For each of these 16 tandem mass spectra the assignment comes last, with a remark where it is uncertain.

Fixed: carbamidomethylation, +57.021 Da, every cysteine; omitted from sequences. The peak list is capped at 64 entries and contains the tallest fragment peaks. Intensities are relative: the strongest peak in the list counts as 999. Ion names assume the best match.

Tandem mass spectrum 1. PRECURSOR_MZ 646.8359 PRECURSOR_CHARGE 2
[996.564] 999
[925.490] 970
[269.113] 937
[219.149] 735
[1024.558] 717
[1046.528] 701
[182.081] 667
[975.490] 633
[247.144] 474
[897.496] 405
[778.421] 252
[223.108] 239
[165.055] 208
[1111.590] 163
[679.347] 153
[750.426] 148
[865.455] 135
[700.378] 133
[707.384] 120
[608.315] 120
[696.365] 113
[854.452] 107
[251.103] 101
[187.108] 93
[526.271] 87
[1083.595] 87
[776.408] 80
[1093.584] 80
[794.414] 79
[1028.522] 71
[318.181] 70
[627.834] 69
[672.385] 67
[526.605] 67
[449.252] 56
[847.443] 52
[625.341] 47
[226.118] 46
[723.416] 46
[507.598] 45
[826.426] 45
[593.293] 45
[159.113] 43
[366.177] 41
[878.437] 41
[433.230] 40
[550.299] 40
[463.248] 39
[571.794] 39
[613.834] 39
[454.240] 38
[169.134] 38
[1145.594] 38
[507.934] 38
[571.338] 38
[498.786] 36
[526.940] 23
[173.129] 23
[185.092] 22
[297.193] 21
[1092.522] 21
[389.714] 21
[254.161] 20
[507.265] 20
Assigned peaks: 182.081 (y1); 269.113 (y2); 593.293 (y6); 878.437 (y8); 975.490 (y9); 1046.528 (y10); 1145.594 (y11); 247.144 (b2); 318.181 (b3); 571.338 (b5); 700.378 (b6); 854.452 (b8); 925.490 (b9); 463.248 (b9++); 1024.558 (b10); 1111.590 (b11); 251.103 (y2-H2O); 1028.522 (y10-H2O); 454.240 (b9-H2O++); 1093.584 (b11-H2O); 219.149 (a2); 672.385 (a6); 897.496 (a9); 996.564 (a10); 1083.595 (a11); 159.113 (int(VS-CO)); 187.108 (int(VS)); 226.118 (int(PGA)); 254.161 (int(PR)); 608.315 (int(PREPGA))
Call: FVAPREPGAVSY
Est. probability: 0.99
Calculated monoisotopic mass: 1291.6561 Da; Protein's organism: Mus musculus

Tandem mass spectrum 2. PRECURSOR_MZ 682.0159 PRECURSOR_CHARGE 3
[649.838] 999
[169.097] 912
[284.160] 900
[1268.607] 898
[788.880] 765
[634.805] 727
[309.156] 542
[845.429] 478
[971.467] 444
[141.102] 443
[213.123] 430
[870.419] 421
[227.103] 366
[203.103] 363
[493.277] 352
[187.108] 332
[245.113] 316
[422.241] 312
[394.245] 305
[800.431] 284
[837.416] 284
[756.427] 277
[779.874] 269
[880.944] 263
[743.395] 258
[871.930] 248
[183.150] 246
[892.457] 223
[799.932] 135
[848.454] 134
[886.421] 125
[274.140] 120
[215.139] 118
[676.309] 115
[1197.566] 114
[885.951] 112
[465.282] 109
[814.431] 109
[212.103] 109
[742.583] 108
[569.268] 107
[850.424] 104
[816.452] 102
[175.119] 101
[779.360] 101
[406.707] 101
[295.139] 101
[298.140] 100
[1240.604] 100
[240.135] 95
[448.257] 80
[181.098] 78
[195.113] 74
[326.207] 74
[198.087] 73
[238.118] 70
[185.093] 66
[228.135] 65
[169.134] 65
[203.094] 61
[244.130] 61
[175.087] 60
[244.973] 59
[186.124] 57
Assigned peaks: 187.108 (y2); 284.160 (y3); 870.419 (b7); 971.467 (b8); 1197.566 (b10); 1268.607 (b11); 634.805 (b11++); 788.880 (b14++); 845.429 (b15++); 880.944 (b16++); 169.097 (y2-H2O); 569.268 (b5-NH3); 779.874 (b14-H2O++); 871.930 (b16-H2O++); 1240.604 (a11); 240.135 (int(APA)); 298.140 (int(PEA)); 309.156 (int(PPN)); 422.241 (int(PPNL)); 493.277 (int(PPNLA))
Call: EQRATFHTPEAPPNLAPAP
Est. probability: 0.90
Calculated monoisotopic mass: 2043.0174 Da

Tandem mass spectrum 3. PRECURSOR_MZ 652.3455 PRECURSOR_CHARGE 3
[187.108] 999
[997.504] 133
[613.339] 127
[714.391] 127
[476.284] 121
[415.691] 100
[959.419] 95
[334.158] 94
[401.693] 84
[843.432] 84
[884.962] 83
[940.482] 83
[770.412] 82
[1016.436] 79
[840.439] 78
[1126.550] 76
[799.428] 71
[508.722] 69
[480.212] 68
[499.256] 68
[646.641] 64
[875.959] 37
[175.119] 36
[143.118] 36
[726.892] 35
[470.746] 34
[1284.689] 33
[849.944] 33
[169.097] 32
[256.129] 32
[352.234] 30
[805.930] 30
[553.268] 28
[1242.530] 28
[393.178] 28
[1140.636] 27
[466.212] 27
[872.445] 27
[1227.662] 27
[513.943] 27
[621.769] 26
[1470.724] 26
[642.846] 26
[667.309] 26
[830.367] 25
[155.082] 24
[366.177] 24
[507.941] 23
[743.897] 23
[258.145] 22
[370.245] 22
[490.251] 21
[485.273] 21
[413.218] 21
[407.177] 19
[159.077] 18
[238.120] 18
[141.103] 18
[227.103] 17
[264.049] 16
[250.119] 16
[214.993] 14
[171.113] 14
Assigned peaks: 187.108 (y2); 258.145 (y3); 171.113 (b2); 370.245 (b4); 485.273 (b5); 799.428 (b8); 1140.636 (b12); 1227.662 (b13); 1284.689 (b14); 642.846 (b14++); 726.892 (b16++); 770.412 (b17++); 805.930 (b18++); 884.962 (b20++); 169.097 (y2-H2O); 141.103 (b3-H2O++); 352.234 (b4-H2O); 840.439 (b19-H2O++); 875.959 (b20-H2O++); 143.118 (a2); 155.082 (int(GP)); 159.077 (int(AS)); 238.120 (int(PAS-H2O)); 256.129 (int(PAS))
Call: GIKADKADKAAASGPASASAPA
Est. probability: 0.99
Calculated monoisotopic mass: 1954.0120 Da; Protein's organism: Mus musculus

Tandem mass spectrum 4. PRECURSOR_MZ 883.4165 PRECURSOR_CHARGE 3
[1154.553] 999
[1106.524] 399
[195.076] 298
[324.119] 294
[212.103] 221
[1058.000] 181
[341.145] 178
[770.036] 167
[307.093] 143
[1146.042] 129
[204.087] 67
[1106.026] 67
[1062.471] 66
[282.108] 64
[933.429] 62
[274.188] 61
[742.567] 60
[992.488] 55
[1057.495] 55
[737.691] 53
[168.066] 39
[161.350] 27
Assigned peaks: 274.188 (y2); 933.429 (y8); 1062.471 (y9); 1057.495 (y18++); 1106.026 (y19++); 1154.553 (y20++); 770.036 (y20+++); 212.103 (b2); 341.145 (b3); 1146.042 (y20-NH3++); 195.076 (b2-NH3); 324.119 (b3-NH3)
Call: NPEPPPPRSHYSNIEANESEEVR
Est. probability: 0.90
Calculated monoisotopic mass: 2647.2263 Da; Protein's organism: Mus musculus

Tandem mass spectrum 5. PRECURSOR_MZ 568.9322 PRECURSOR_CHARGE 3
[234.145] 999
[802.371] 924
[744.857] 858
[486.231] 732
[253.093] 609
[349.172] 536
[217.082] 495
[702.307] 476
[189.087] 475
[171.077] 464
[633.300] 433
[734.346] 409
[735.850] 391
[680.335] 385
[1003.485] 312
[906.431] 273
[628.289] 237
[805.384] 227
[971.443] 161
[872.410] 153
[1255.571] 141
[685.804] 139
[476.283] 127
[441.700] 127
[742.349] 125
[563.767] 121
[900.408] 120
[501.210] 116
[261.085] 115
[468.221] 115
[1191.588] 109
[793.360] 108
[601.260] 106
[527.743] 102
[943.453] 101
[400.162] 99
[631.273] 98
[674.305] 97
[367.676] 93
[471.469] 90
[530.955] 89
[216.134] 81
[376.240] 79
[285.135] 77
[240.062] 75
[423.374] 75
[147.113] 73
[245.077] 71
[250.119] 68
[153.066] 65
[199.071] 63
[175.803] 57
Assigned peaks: 147.113 (y1); 234.145 (y2); 349.172 (y3); 486.231 (y4); 633.300 (y5); 734.346 (y6); 367.676 (y6++); 805.384 (y7); 906.431 (y8); 1003.485 (y9); 680.335 (y12++); 744.857 (y13++); 802.371 (y14++); 217.082 (b2); 631.273 (b5); 702.307 (b6); 900.408 (b8); 971.443 (b9); 216.134 (y2-H2O); 468.221 (y4-H2O); 735.850 (y13-H2O++); 793.360 (y14-H2O++); 199.071 (b2-H2O); 441.700 (b8-H2O++); 527.743 (b10-H2O++); 189.087 (a2); 872.410 (a8); 943.453 (a9); 245.077 (int(DE)); 253.093 (int(HD)); 285.135 (int(FH)); 400.162 (int(FHD)); 501.210 (int(TFHD))
Call: TDEERAPTATFHDSK
Est. probability: 0.99
Calculated monoisotopic mass: 1703.7751 Da; Protein's organism: Mus musculus

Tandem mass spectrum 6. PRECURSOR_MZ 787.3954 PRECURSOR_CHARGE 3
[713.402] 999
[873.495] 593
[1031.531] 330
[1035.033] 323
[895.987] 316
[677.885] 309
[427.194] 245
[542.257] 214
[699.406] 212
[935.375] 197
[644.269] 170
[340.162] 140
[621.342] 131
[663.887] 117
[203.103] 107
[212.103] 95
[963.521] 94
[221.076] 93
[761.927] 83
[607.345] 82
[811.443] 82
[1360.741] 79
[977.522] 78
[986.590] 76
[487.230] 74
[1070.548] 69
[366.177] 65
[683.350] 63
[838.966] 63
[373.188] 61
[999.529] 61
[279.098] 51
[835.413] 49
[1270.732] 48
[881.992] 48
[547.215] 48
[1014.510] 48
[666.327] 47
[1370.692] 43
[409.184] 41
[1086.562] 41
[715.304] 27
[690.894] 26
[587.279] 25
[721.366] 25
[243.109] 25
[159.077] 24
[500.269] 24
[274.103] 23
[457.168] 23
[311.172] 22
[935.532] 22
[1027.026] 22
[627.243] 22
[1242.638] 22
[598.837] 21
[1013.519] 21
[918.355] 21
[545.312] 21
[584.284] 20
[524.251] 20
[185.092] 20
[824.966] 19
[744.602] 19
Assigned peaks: 221.076 (y2); 935.375 (y9); 621.342 (b11++); 677.885 (b12++); 713.402 (b13++); 761.927 (b14++); 838.966 (b16++); 895.987 (b17++); 977.522 (b18++); 1035.033 (b19++); 1070.548 (b20++); 274.103 (y3-H2O); 918.355 (y9-NH3); 159.077 (int(AS)); 279.098 (int(YD)); 366.177 (int(PPGN)); 547.215 (int(PGNYD)); 644.269 (int(PPGNYD))
Call: LPPRNRGSVTYIAPPGNYDASD
Est. probability: 0.90
Calculated monoisotopic mass: 2359.1557 Da; Protein's organism: Mus musculus

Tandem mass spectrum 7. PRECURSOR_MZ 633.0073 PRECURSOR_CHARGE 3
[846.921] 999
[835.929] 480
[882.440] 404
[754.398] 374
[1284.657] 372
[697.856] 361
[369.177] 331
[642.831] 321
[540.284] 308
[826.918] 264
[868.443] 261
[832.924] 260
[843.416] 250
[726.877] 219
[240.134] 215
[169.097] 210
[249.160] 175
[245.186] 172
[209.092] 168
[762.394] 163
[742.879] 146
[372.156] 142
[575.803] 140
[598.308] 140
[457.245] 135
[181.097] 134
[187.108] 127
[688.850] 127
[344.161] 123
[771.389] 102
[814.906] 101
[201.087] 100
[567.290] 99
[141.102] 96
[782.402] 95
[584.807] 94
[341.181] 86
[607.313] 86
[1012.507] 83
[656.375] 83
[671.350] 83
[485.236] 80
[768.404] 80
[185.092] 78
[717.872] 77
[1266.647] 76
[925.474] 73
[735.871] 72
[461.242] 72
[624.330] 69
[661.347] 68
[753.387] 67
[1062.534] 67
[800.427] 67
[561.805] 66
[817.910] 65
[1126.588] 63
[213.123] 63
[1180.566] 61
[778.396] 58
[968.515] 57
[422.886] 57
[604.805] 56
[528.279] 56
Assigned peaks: 245.186 (y2); 656.375 (b7); 800.427 (b9); 968.515 (b11); 528.279 (b12++); 1126.588 (b13); 607.313 (b14++); 1284.657 (b15); 642.831 (b15++); 726.877 (b17++); 762.394 (b18++); 826.918 (b19++); 598.308 (b14-H2O++); 1266.647 (b15-H2O); 717.872 (b17-H2O++); 753.387 (b18-H2O++); 817.910 (b19-H2O++); 240.134 (int(APA)); 369.177 (int(PAAE)); 485.236 (int(PASASA))
Call: KADKAAASGPASASAPAAEIL
Est. probability: 0.99
Calculated monoisotopic mass: 1895.9953 Da; Protein's organism: Mus musculus

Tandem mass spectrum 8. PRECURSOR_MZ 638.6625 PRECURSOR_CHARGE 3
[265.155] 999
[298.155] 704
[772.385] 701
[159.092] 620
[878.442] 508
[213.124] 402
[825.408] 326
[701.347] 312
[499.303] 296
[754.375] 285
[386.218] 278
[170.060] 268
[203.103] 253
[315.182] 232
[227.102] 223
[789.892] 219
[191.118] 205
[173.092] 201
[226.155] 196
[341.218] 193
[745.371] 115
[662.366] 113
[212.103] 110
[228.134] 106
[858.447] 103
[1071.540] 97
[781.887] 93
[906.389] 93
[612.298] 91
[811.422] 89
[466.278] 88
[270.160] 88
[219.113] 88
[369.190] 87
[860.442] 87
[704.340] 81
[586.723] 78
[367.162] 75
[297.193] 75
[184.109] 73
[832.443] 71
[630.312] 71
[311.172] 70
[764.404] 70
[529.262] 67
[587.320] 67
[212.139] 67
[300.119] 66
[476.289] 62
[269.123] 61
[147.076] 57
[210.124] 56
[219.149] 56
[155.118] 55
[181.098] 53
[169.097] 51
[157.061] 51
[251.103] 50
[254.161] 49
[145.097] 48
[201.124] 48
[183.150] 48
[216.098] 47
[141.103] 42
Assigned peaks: 265.155 (y2); 315.182 (b2); 386.218 (b3); 499.303 (b4); 662.366 (b5); 878.442 (b7); 754.375 (b13++); 789.892 (b14++); 825.408 (b15++); 298.155 (b2-NH3); 369.190 (b3-NH3); 745.371 (b13-H2O++); 145.097 (int(TA-CO)); 173.092 (int(TA)); 191.118 (int(AF-CO)); 219.113 (int(AF)); 226.155 (int(PK)); 476.289 (int(KALY)); 529.262 (int(PKSSE)); 630.312 (int(PKSSET)); 159.092 (imm W)
Call: WKALYTDPKSSETAAFV
Est. probability: 0.99
Calculated monoisotopic mass: 1912.9571 Da; Protein's organism: Mus musculus

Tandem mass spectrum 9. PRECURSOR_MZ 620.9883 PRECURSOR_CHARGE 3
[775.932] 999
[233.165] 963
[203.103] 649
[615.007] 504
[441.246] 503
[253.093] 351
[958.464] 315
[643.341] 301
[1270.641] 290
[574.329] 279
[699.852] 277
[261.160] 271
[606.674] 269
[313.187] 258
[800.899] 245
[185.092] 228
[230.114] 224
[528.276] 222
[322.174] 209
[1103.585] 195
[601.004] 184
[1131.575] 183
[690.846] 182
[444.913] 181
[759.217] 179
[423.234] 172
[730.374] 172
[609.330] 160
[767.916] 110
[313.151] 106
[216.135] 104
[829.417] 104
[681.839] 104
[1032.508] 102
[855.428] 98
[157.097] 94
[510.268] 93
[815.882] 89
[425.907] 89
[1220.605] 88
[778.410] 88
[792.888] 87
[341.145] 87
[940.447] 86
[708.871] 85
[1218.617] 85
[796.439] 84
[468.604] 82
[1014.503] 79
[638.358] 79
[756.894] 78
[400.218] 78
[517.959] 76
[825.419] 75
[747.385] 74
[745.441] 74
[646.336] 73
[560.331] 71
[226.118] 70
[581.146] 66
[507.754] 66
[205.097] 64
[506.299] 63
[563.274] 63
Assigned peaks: 203.103 (y2); 643.341 (y6); 322.174 (y6++); 730.374 (y7); 800.899 (y15++); 261.160 (b2); 1032.508 (b9); 1131.575 (b10); 1218.617 (b11); 185.092 (y2-H2O); 313.151 (y3-H2O); 441.246 (y4-H2O); 528.276 (y5-H2O); 1014.503 (b9-H2O); 507.754 (b9-H2O++); 756.894 (b14-H2O++); 233.165 (a2); 1103.585 (a10); 313.187 (int(PSK)); 400.218 (int(SPSK))
Call: FLEQSRSPSVSPSKQPS
Est. probability: 0.90
Calculated monoisotopic mass: 1859.9377 Da; Protein's organism: Mus musculus

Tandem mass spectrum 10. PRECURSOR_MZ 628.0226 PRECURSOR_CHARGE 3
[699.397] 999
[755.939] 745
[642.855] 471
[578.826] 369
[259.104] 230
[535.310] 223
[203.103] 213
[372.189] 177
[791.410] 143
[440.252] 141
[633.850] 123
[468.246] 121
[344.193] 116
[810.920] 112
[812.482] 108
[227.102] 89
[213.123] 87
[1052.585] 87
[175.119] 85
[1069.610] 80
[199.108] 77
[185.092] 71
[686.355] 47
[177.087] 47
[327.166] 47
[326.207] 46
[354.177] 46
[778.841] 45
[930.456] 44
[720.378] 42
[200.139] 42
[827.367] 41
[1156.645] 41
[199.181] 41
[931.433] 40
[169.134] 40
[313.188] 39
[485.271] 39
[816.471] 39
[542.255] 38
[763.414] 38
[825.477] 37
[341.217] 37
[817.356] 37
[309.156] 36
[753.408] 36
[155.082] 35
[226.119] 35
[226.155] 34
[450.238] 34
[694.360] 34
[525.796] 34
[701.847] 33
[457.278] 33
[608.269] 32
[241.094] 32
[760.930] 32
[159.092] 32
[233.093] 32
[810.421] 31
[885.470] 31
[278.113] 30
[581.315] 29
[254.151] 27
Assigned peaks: 175.119 (y1); 816.471 (y7); 1069.610 (y10); 535.310 (y10++); 1156.645 (y11); 578.826 (y11++); 642.855 (y12++); 699.397 (y13++); 755.939 (y14++); 812.482 (y15++); 259.104 (b3); 372.189 (b4); 485.271 (b5); 686.355 (y6-NH3); 1052.585 (y10-NH3); 633.850 (y12-H2O++); 241.094 (b3-H2O); 354.177 (b4-H2O); 468.246 (b5-NH3); 344.193 (a4); 457.278 (a5); 155.082 (int(PG)); 185.092 (int(SP)); 254.151 (int(PGV)); 341.217 (int(NLL))
Call: GSNLLLQSPGVLTAARER
Est. probability: 0.90
Calculated monoisotopic mass: 1881.0432 Da; Protein's organism: Mus musculus

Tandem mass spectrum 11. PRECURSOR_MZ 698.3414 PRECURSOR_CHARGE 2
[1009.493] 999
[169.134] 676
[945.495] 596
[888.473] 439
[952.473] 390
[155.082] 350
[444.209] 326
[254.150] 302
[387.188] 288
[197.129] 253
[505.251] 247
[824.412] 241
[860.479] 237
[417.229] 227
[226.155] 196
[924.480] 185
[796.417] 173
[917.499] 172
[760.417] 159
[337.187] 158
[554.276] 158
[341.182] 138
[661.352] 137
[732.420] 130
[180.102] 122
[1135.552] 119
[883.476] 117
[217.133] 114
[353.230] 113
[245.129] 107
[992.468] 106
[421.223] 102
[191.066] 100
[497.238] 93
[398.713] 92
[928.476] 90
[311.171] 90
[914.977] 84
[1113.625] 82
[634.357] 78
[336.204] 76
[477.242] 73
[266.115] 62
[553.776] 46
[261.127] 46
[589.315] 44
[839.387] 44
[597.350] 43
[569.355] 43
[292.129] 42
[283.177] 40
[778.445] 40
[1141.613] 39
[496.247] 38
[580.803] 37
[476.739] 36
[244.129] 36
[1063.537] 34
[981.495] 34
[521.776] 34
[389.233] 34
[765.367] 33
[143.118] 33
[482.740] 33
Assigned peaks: 191.066 (y2); 387.188 (y4); 444.209 (y5); 1135.552 (y10); 261.127 (b2); 417.229 (b3); 661.352 (b5); 824.412 (b6); 952.473 (b7); 476.739 (b7++); 1009.493 (b8); 505.251 (b8++); 553.776 (b9++); 197.129 (b2-CH4SO); 353.230 (b3-CH4SO); 597.350 (b5-CH4SO); 760.417 (b6-CH4SO); 888.473 (b7-CH4SO); 945.495 (b8-CH4SO); 992.468 (b8-NH3); 496.247 (b8-H2O++); 1141.613 (b10-CH4SO); 389.233 (a3); 796.417 (a6); 924.480 (a7); 981.495 (a8); 254.150 (int(GPV)); 311.171 (int(GPVG))
Call: IM(+15.99)RPFYQGPVGD
Est. probability: 0.99
Calculated monoisotopic mass: 1394.6653 Da; Protein's organism: Mus musculus

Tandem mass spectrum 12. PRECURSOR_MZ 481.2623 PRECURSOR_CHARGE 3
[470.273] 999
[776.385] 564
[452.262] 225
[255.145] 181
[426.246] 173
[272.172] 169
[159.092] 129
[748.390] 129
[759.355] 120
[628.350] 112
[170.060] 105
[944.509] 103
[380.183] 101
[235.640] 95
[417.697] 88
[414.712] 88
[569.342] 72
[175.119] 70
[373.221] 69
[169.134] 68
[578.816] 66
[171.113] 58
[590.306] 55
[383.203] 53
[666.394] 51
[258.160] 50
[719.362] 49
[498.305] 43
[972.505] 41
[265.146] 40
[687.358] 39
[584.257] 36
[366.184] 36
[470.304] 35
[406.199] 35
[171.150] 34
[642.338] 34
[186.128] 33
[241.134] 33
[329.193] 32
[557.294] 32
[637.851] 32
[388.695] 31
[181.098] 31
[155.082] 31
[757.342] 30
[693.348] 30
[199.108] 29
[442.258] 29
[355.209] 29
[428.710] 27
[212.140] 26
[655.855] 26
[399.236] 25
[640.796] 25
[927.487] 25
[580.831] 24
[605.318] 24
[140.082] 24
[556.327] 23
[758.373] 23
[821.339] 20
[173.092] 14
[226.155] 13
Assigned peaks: 175.119 (y1); 272.172 (y2); 373.221 (y3); 470.273 (y4); 235.640 (y4++); 569.342 (y5); 666.394 (y6); 578.816 (y10++); 628.350 (y11++); 442.258 (b3); 605.318 (b4); 719.362 (b5); 776.385 (b6); 388.695 (b6++); 972.505 (b8); 255.145 (y2-NH3); 355.209 (y3-H2O); 452.262 (y4-H2O); 758.373 (b6-H2O); 759.355 (b6-NH3); 380.183 (b6-NH3++); 428.710 (b7-NH3++); 258.160 (a2); 748.390 (a6); 944.509 (a8); 155.082 (int(GP)); 171.113 (int(PT-CO)); 181.098 (int(PT-H2O)); 199.108 (int(PT)); 159.092 (imm W)
Call: WVRYNGPVPTPR
Est. probability: 0.99
Calculated monoisotopic mass: 1440.7626 Da; Protein's organism: Mus musculus

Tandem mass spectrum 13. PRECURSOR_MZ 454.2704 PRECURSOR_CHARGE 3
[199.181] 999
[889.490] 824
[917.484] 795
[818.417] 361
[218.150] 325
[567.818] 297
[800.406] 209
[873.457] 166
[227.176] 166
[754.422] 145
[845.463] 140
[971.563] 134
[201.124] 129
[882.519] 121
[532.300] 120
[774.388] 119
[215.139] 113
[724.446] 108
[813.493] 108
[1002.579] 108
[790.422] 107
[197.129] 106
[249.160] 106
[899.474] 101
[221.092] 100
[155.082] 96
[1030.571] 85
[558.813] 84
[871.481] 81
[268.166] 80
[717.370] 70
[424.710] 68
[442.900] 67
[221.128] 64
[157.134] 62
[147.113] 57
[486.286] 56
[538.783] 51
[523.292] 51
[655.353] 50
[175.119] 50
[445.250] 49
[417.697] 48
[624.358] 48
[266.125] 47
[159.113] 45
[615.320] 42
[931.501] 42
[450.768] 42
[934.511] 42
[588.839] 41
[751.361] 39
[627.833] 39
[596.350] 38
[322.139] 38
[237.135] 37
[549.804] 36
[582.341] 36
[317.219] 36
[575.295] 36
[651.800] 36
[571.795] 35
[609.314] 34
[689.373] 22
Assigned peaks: 218.150 (y2); 317.219 (y3); 159.113 (y3++); 813.493 (y8); 971.563 (y10); 486.286 (y10++); 567.818 (y11++); 624.358 (y12++); 227.176 (b2); 201.124 (y2-NH3); 558.813 (y11-H2O++); 199.181 (a2); 322.139 (int(YGT)); 596.350 (int(PRAATV))
Call: LIYGTPRAATVKA
Est. probability: 0.99
Calculated monoisotopic mass: 1359.7874 Da

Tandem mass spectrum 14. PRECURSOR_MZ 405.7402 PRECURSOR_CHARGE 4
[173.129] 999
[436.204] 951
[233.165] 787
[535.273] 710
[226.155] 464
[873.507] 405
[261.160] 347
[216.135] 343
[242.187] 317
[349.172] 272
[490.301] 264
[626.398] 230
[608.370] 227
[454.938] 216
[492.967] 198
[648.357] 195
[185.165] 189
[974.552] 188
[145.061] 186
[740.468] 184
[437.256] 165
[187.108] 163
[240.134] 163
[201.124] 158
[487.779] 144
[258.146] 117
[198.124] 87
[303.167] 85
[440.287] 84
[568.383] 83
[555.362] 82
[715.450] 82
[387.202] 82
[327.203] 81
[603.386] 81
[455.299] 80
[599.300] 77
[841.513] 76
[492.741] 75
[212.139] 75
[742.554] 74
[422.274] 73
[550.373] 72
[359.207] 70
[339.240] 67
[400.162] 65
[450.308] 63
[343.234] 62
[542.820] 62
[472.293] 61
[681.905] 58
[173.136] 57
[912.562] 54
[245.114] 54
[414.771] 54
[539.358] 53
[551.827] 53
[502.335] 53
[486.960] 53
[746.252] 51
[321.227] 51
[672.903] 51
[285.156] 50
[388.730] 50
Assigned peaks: 349.172 (y3); 436.204 (y4); 535.273 (y5); 648.357 (y6); 388.730 (y7++); 873.507 (y8); 437.256 (y8++); 974.552 (y9); 487.779 (y9++); 551.827 (y10++); 608.370 (y11++); 681.905 (y12++); 454.938 (y12+++); 145.061 (b2); 258.146 (b3); 245.114 (y2-NH3); 542.820 (y10-H2O++); 672.903 (y12-H2O++); 240.134 (b3-H2O); 387.202 (b4-H2O); 285.156 (int(SSK-H2O)); 303.167 (int(SSK)); 327.203 (int(KTP)); 339.240 (int(PKI)); 343.234 (int(LKT)); 440.287 (int(LKTP)); 455.299 (int(KTPK)); 490.301 (int(FLKT))
Call: GSLFLKTPKIVSSKD
Est. probability: 0.99
Calculated monoisotopic mass: 1618.9294 Da; Protein's organism: Mus musculus

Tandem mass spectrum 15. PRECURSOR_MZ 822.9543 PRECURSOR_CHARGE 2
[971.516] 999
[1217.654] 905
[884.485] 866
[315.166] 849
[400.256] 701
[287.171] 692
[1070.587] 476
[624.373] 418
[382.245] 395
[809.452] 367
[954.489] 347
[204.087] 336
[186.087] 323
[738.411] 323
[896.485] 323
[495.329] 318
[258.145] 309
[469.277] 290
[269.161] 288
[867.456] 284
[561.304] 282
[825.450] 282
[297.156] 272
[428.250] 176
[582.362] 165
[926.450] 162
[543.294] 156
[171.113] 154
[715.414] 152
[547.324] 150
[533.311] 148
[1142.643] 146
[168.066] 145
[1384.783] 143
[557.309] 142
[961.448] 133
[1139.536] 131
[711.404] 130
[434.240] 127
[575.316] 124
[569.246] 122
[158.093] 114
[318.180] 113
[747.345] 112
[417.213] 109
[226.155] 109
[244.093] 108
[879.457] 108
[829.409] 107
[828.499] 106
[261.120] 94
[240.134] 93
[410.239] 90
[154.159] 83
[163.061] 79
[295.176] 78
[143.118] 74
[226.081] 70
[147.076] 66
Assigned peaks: 147.076 (y2); 261.120 (y3); 884.485 (y9); 971.516 (y10); 1070.587 (y11); 1217.654 (y12); 171.113 (b2); 258.145 (b3); 315.166 (b4); 428.250 (b5); 575.316 (b6); 1384.783 (b14); 244.093 (y3-NH3); 867.456 (y9-NH3); 954.489 (y10-NH3); 240.134 (b3-H2O); 297.156 (b4-H2O); 410.239 (b5-H2O); 557.309 (b6-H2O); 143.118 (a2); 287.171 (a4); 400.256 (a5); 547.324 (a6); 158.093 (int(NA-CO)); 186.087 (int(NA)); 226.155 (int(PK)); 318.180 (int(GIF)); 382.245 (int(PKGV)); 495.329 (int(PKGVL)); 624.373 (int(PKGVLE))
Call: IGSGIFVSPKGVLENAG
Est. probability: 0.99
Calculated monoisotopic mass: 1643.8883 Da; Protein's organism: Mus musculus

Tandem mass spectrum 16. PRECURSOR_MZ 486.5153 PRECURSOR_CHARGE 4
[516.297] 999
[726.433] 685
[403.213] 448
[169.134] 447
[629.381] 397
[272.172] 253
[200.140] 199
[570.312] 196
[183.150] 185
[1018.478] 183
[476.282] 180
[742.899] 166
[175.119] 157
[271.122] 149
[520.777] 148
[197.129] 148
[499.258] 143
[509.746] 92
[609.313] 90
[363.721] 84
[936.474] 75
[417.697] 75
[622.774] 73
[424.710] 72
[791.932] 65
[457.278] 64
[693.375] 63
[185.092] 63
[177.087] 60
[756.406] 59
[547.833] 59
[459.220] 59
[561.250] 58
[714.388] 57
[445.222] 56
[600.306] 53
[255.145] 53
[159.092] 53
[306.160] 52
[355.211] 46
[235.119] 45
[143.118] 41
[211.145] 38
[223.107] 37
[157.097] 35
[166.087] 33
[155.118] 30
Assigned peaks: 272.172 (y2); 403.213 (y3); 516.297 (y4); 629.381 (y5); 726.433 (y6); 363.721 (y6++); 200.140 (b2); 609.313 (b11++); 255.145 (y2-NH3); 355.211 (y6-NH3++); 600.306 (b11-H2O++); 169.134 (int(PV-CO)); 183.150 (int(PL-CO)); 197.129 (int(PV)); 211.145 (int(PL))
Call: AKPVSQM(+15.99)RMATPLLMRP
Est. probability: 0.45
Could also be: AKPVSQMRM(+15.99)ATPLLMRP (0.45)
Protein's organism: Mus musculus

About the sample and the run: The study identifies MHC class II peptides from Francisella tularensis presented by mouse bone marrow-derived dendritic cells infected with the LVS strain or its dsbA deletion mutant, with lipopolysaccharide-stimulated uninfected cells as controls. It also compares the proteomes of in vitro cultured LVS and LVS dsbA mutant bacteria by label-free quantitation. Undigested sample; no protease applied. Run on Q Exactive.